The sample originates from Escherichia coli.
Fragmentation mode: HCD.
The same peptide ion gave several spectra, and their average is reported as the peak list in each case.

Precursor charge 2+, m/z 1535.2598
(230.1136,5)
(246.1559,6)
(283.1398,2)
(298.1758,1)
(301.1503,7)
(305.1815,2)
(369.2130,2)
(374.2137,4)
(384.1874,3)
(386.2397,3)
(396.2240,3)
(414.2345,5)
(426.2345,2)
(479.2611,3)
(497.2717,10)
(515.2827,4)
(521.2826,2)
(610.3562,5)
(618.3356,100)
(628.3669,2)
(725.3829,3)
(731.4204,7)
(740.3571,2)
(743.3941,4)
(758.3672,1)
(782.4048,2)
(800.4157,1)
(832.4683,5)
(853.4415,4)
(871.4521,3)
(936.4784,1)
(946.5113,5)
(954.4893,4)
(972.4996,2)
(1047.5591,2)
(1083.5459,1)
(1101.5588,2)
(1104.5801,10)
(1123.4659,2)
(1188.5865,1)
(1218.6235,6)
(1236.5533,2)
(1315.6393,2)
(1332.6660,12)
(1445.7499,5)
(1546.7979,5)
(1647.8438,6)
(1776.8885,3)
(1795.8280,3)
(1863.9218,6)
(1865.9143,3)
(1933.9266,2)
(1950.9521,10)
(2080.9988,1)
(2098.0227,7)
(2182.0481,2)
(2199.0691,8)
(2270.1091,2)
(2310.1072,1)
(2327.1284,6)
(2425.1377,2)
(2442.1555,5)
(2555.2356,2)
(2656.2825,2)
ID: TGAALTLDGATFSSETTLNNGTNTIPFQAR
Probability: 99%
Alternative assignments: n/a
Modifications: none; Calculated mass: 3068.5051 Da; Cleavages seen: 26 of 29; Species: Escherichia coli
Peak identities:
- b3, 230.1136
- y2, 246.1559
- b4-18, 283.1398
- b4, 301.1503
- y3, 374.2137
- a5, 386.2397
- b5-18, 396.2240
- b5, 414.2345
- internal-NTIP, 426.2345
- b6-18, 497.2717
- b6, 515.2827
- y4, 521.2826
- b7-18, 610.3562
- y5, 618.3356
- b7, 628.3669
- b8-18, 725.3829
- y6, 731.4204
- b8, 743.3941
- b9-18, 782.4048
- b9, 800.4157
- y7, 832.4683
- b10-18, 853.4415
- b10, 871.4521
- y8, 946.5113
- b11-18, 954.4893
- b11, 972.4996
- y9, 1047.5591
- b12-18, 1101.5588
- y10, 1104.5801
- b13-18, 1188.5865
- y11, 1218.6235
- y12-17, 1315.6393
- y12, 1332.6660
- y13, 1445.7499
- y14, 1546.7979
- y15, 1647.8438
- y16, 1776.8885
- y17, 1863.9218
- y18-17, 1933.9266
- y18, 1950.9521
- y19-17, 2080.9988
- y19, 2098.0227
- y20-17, 2182.0481
- y20, 2199.0691
- y21, 2270.1091
- y22-17, 2310.1072
- y22, 2327.1284
- y23-17, 2425.1377
- y23, 2442.1555
- y24, 2555.2356
- y25, 2656.2825